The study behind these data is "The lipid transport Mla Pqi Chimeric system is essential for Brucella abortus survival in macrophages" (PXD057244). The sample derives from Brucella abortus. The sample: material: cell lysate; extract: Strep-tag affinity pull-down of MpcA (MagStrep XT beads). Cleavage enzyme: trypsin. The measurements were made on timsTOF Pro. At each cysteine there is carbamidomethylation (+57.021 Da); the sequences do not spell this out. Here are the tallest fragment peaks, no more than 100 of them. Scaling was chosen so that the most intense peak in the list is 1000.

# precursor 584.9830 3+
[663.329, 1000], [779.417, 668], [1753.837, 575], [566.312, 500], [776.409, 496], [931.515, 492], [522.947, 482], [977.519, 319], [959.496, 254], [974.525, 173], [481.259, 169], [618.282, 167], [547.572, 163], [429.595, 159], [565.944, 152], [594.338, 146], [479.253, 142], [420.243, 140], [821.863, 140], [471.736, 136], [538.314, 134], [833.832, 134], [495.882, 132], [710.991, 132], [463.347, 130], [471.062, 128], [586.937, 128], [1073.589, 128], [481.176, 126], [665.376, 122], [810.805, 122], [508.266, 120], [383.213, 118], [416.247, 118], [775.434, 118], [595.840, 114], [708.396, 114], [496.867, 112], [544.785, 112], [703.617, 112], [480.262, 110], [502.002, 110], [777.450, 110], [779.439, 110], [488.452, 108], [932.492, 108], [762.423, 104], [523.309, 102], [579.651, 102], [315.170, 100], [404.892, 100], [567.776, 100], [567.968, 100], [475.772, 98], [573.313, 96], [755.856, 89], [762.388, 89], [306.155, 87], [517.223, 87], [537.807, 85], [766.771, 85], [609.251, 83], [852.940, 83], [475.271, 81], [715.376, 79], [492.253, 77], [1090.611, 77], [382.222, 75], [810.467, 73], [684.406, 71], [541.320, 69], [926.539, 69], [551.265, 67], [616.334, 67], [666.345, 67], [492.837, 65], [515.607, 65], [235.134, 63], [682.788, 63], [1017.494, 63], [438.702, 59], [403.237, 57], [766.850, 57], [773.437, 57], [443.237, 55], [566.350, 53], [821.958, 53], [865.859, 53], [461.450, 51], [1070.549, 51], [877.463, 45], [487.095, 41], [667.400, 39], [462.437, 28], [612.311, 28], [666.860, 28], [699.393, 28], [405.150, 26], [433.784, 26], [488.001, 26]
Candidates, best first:
  APHIFVNPTIVQSSDK (confidence 90%)
Share of listed intensity explained: 36%
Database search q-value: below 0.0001
Ion assignments: 663.329 y6; 776.409 y7; 877.463 y8; 974.525 y9; 544.785 y10++; 306.155 b3; 566.312 b5; 665.376 b6; 779.417 b7; 977.519 b9; 1090.611 b10; 479.253 y9-NH3++; 1070.549 y10-H2O; 715.376 y13-H2O++; 762.388 b7-NH3; 959.496 b9-H2O; 480.262 b9-H2O++; 1073.589 b10-NH3; 538.314 a5; 594.338 int. PHIFV